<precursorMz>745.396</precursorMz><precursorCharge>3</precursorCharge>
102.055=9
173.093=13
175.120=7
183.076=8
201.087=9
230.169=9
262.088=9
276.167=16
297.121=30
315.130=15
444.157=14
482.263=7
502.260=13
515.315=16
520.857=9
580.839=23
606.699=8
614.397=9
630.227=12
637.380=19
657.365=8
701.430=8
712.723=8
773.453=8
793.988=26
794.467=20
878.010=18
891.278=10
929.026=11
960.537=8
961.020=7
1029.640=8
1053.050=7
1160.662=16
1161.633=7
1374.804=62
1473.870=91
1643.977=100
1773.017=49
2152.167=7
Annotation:
  175.120 y1
  276.167 y2
  502.260 y4
  1029.640 y7
  515.315 y7++
  1160.662 y8
  580.839 y8++
  637.380 y9++
  1374.804 y10
  1473.870 y11
  793.988 y12++
  1643.977 y13
  1773.017 y14
  960.537 y15++
  201.087 b2
  315.130 b3
  878.010 y14-H2O++
  183.076 b2-H2O
  297.121 b3-H2O
  444.157 b4-H2O
  630.227 b6-H2O
  102.055 a1
  173.093 a2
  262.088 internal-NM[Oxidation]
  230.169 whole tag
Putative peptide: EANM[Oxidation]EGIVTIMGLK[TMT6plex]PETR (confidence 99%)
Modifications: oxidation on M4 and a TMT 6/10/11-plex tag on K14
Calculated mass: 2233.1649 Da
Intensity explained: 82%
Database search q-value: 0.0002
From protein: Neural cell adhesion molecule 1 (Ncam1, P13595)
Taxon: Mus musculus
Observed mass: 2233.166 Da
Order not shown by the fragments: E1-A2, G12-K14, P15-E16

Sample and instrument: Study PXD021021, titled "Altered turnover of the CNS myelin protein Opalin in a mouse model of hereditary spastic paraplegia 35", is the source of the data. Sample species: Mus musculus. Experimental condition: material: brain myelin; mixed conditions: wild type and FA2H knockout at 6, 13 and 17 months. Proteolysis was carried out with trypsin. The instrument in this experiment was LTQ Orbitrap Velos. The software merged each recognised isotope cluster into one peak at charge 1.